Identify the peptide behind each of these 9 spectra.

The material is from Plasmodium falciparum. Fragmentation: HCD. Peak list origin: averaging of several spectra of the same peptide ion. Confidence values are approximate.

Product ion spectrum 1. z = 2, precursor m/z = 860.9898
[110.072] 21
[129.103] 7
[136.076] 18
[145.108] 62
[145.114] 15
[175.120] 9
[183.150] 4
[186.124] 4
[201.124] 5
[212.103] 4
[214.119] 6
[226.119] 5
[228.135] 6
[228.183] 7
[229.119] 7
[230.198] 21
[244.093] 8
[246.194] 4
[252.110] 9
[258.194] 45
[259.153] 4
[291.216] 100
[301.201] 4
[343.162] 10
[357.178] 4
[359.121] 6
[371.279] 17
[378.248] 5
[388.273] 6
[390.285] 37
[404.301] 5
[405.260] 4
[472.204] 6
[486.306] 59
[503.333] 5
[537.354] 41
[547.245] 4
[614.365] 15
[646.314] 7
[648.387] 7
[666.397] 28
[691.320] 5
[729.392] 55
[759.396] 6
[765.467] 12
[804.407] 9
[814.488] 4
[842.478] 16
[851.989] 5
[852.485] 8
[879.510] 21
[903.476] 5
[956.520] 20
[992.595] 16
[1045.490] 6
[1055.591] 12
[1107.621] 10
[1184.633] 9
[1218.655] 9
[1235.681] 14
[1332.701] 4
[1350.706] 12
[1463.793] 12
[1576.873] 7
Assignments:
291.22	y1
390.29	y2
537.35	y3
666.40	y4
765.47	y5
879.51	y6
992.60	y7
1107.62	y8
1235.68	y9
1350.71	y10
1463.79	y11
258.19	b1
371.28	b2
486.31	b3
614.37	b4
729.39	b5
842.48	b6
956.52	b7
1055.59	b8
1184.63	b9
648.39	y4-H2O
1218.66	y9-NH3
1332.70	y10-H2O
230.20	a1
814.49	a6
851.99	p-H2O 2+
852.49	p-NH3 2+
186.12	NV-CO internal
201.12	ID-CO internal
214.12	NV internal
228.14	IN internal
229.12	ID internal
244.09	DQ internal
343.16	DIN internal
357.18	IDQ internal
359.12	DQD internal
472.20	IDQD internal
145.11	tag ion
ID: (itraq4)-IIDQDINVEFVK(itraq4), probability 99%

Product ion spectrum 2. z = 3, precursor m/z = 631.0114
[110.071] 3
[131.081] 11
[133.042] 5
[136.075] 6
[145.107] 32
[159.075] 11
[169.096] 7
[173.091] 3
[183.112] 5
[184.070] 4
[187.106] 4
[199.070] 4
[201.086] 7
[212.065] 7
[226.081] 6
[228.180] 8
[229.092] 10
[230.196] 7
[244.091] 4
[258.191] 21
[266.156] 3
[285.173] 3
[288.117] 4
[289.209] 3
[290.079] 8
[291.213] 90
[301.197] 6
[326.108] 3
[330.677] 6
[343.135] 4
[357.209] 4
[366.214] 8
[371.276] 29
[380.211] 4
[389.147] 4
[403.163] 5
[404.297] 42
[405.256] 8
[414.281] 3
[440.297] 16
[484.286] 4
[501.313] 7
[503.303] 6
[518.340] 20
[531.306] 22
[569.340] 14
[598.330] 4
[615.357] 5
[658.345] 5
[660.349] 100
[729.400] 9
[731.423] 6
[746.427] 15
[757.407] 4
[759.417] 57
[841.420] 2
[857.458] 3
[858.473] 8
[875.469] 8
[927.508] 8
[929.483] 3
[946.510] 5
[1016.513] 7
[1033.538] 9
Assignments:
291.21	y1
404.30	y2
518.34	y3
746.43	y5
875.47	y6
946.51	y7
1033.54	y8
258.19	b1
371.28	b2
531.31	b3
660.35	b4
759.42	b5
501.31	y3-NH3
615.36	y4-NH3
729.40	y5-NH3
857.46	y6-H2O
929.48	y7-NH3
1016.51	y8-NH3
927.51	b7-H2O
230.20	a1
731.42	a5
131.08	SA-CO internal
159.08	SA internal
169.10	VS-H2O internal
173.09	AE-CO internal
187.11	VS internal
201.09	AE internal
226.08	EN-H2O internal
229.09	NN internal
244.09	EN internal
288.12	SAE internal
290.08	C(cam)E internal
343.14	NNN internal
357.21	VVSA internal
389.15	C(cam)EV internal
403.16	IC(cam)E internal
133.04	immonium C(cam)
145.11	tag ion
ID: (itraq4)-IIC(cam)EVVSAENNNLK(itraq4), probability 99%

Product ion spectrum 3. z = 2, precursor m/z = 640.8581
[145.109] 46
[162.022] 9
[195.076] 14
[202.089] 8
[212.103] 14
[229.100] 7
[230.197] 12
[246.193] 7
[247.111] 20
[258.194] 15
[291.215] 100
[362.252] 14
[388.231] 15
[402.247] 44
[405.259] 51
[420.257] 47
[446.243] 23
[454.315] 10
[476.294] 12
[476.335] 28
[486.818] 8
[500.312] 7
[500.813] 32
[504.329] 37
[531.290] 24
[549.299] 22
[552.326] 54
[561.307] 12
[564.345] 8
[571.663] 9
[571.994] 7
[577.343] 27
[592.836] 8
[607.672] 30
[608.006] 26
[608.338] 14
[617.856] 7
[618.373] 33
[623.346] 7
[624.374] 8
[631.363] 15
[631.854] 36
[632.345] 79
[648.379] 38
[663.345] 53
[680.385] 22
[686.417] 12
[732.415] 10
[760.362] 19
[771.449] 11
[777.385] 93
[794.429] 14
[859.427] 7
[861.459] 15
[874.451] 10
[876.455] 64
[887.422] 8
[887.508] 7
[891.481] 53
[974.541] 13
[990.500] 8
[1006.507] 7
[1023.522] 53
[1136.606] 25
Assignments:
291.22	y1
420.26	y2
549.30	y3
663.35	y4
777.39	y5
876.46	y6
1023.52	y7
258.19	b1
405.26	b2
504.33	b3
618.37	b4
732.42	b5
861.46	b6
990.50	b7
402.25	y2-H2O
531.29	y3-H2O
760.36	y5-NH3
859.43	y6-NH3
230.20	a1
476.34	a3
631.85	p-H2O 2+
632.35	p-NH3 2+
145.11	tag ion
ID: (itraq4)-LFVNNEEK(itraq4), probability 99%

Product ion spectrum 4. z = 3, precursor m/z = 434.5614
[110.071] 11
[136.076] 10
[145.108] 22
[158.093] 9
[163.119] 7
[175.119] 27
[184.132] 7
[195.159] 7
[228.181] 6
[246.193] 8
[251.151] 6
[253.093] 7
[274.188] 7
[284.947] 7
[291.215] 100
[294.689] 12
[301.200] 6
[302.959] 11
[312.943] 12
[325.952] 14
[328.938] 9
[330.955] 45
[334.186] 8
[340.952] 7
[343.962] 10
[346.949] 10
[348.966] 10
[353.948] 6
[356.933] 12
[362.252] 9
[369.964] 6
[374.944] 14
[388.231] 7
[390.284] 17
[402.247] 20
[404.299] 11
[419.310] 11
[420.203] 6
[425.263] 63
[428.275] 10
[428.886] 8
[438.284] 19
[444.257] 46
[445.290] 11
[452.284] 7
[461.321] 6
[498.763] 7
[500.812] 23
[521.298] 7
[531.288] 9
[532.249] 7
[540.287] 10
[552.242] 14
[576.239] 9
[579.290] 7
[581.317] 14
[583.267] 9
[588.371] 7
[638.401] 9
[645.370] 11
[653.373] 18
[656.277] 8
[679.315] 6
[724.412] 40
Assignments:
175.12	y1
420.20	y3
583.27	y4
588.37	b3
294.69	b3 2+
498.76	b6 2+
158.09	y1-NH3
428.89	p-NH3 3+
136.08	immonium Y
145.11	tag ion
ID: (itraq4)-K(itraq4)GNMYNMR, probability 90%

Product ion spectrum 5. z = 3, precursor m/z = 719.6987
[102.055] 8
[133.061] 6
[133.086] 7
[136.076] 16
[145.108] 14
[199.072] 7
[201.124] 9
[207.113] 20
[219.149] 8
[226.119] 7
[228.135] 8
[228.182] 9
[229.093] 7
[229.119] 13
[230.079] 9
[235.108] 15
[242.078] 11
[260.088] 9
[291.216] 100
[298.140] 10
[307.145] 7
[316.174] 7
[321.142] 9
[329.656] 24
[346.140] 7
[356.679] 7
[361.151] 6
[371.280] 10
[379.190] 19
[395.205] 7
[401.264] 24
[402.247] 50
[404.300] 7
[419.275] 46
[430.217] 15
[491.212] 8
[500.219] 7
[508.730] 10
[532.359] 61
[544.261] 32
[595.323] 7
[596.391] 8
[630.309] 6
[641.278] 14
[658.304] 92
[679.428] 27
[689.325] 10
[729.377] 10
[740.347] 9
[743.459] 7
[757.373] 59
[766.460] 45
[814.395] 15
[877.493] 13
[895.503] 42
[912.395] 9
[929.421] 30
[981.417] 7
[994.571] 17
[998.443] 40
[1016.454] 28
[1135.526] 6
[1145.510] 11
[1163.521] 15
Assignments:
291.22	y1
419.28	y2
532.36	y3
679.43	y4
766.46	y5
895.50	y6
994.57	y7
316.17	b2
430.22	b3
544.26	b4
658.30	b5
757.37	b6
814.40	b7
929.42	b8
1016.45	b9
1163.52	b10
401.26	y2-H2O
402.25	y2-NH3
877.49	y6-H2O
641.28	b5-NH3
740.35	b6-NH3
912.40	b8-NH3
998.44	b9-H2O
1145.51	b10-H2O
630.31	a5
729.38	a6
1135.53	a10
201.12	VE-CO internal
207.11	SF-CO internal
229.09	NN internal
229.12	VE internal
235.11	SF internal
242.08	GDS-H2O internal
260.09	GDS internal
102.06	immonium E
145.11	tag ion
ID: (itraq4)-GNNNNVGDSFVESFLQK(itraq4), probability 99%

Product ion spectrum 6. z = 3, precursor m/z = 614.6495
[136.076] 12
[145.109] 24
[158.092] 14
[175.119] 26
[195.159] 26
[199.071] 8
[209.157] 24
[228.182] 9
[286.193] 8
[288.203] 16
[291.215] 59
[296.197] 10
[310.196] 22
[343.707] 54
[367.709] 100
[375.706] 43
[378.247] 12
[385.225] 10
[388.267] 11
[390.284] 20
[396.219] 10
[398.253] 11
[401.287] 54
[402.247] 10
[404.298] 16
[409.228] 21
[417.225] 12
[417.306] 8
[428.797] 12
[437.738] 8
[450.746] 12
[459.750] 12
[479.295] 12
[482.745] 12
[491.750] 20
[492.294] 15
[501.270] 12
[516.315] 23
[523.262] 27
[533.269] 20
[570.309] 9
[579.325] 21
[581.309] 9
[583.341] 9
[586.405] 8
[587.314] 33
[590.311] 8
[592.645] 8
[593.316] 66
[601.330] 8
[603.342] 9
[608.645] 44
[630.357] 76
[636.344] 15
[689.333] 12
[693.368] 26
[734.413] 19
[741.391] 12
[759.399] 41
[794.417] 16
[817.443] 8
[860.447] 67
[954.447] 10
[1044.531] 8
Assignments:
175.12	y1
288.20	y2
401.29	y3
516.32	y4
630.36	y5
759.40	y6
860.45	y7
417.31	b1
209.16	b1 2+
310.20	b3 2+
734.41	b4
367.71	b4 2+
491.75	b6 2+
158.09	y1-NH3
741.39	y6-H2O
1044.53	y9-CH4SO
817.44	b5-H2O
409.23	b5-H2O 2+
482.75	b6-H2O 2+
533.27	b7-H2O 2+
593.32	p-CH4SO 3+
608.65	p-H2O 3+
145.11	tag ion
ID: (itraq4)-K(itraq4)MADTM(ox)TENDLLR, probability 99%
Taxon: Plasmodium falciparum

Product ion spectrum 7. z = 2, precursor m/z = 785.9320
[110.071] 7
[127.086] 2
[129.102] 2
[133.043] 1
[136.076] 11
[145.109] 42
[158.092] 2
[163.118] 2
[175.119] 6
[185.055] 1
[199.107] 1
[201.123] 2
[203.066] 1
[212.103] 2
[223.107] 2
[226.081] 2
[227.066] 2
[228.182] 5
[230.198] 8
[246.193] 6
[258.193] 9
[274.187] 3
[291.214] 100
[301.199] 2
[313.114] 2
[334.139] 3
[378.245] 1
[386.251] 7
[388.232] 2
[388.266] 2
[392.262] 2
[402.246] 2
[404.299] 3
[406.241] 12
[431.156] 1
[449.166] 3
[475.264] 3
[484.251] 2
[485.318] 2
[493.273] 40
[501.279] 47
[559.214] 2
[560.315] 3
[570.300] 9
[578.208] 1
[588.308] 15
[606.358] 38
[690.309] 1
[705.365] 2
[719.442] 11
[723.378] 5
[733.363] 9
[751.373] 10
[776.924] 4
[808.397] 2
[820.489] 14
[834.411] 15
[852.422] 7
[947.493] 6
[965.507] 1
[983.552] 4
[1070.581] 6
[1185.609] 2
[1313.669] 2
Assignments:
291.21	y1
406.24	y2
493.27	y3
606.36	y4
719.44	y5
820.49	y6
983.55	y7
1070.58	y8
1185.61	y9
1313.67	y10
258.19	b1
386.25	b2
501.28	b3
588.31	b4
751.37	b5
852.42	b6
965.51	b7
274.19	y1-NH3
388.23	y2-H2O
475.26	y3-H2O
484.25	b3-NH3
570.30	b4-H2O
733.36	b5-H2O
834.41	b6-H2O
947.49	b7-H2O
230.20	a1
560.32	a4
723.38	a5
776.92	p-H2O 2+
185.06	DS-H2O internal
201.12	LS internal
203.07	DS internal
136.08	immonium Y
145.11	tag ion
ID: (itraq4)-IQDSYTILSDK(itraq4), probability 99%

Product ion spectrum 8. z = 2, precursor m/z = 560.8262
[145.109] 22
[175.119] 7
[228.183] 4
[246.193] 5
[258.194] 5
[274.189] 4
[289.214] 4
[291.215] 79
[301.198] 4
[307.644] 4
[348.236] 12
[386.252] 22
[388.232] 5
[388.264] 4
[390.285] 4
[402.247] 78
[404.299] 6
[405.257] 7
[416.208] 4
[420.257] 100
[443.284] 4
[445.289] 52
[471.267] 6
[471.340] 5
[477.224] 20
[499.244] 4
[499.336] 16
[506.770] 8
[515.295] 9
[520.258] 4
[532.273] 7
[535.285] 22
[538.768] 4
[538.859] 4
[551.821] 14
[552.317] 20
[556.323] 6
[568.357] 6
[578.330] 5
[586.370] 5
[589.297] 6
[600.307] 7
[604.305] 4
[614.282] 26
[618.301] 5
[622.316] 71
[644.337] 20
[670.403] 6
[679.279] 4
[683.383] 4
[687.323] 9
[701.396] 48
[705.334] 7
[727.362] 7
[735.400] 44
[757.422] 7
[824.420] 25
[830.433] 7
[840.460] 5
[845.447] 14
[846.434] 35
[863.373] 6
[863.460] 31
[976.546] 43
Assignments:
291.22	y1
420.26	y2
535.29	y3
622.32	y4
735.40	y5
863.46	y6
258.19	b1
386.25	b2
499.34	b3
586.37	b4
701.40	b5
830.43	b6
274.19	y1-NH3
402.25	y2-H2O
604.31	y4-H2O
845.45	y6-H2O
846.43	y6-NH3
568.36	b4-H2O
683.38	b5-H2O
471.34	a3
551.82	p-H2O 2+
552.32	p-NH3 2+
145.11	tag ion
ID: (itraq4)-IQLSDEK(itraq4), probability 99%
Taxon: Plasmodium falciparum

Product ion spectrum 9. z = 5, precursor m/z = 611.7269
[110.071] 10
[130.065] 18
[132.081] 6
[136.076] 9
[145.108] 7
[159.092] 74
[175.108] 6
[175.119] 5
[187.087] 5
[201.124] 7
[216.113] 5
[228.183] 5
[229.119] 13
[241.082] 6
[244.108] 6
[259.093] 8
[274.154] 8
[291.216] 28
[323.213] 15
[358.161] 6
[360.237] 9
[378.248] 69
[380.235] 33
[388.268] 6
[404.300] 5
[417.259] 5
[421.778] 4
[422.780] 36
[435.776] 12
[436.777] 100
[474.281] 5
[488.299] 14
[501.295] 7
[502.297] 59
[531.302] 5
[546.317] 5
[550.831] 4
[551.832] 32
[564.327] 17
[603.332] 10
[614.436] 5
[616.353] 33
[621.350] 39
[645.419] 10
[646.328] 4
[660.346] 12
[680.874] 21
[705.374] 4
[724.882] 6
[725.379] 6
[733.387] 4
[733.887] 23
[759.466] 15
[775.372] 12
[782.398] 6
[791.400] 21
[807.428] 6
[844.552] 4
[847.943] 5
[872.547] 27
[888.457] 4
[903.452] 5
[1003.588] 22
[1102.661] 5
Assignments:
291.22	y1
378.25	y2
564.33	y3
621.35	y4
807.43	y5
705.37	y9 2+
733.89	y10 2+
791.40	y11 2+
847.94	y12 2+
645.42	b3
323.21	b3 2+
759.47	b4
380.24	b4 2+
872.55	b5
436.78	b5 2+
1003.59	b6
502.30	b6 2+
1102.66	b7
551.83	b7 2+
616.35	b8 2+
680.87	b9 2+
360.24	y2-H2O
546.32	y3-H2O
274.15	y3-NH3 2+
603.33	y4-H2O
724.88	y10-H2O 2+
725.38	y10-NH3 2+
782.40	y11-H2O 2+
903.45	y13-H2O 2+
844.55	a5
201.12	ID-CO internal
216.11	WG-CO internal
229.12	ID internal
241.08	EE-H2O internal
244.11	WG internal
259.09	EE internal
358.16	VEE internal
417.26	GSK(itraq4) internal
474.28	SK(itraq4)N internal
531.30	GSK(itraq4)N internal
159.09	immonium W
145.11	tag ion
ID: (itraq4)-K(itraq4)IDNLMVEELDGSK(itraq4)NEWGWSK(itraq4), probability 99%
Taxon: Plasmodium falciparum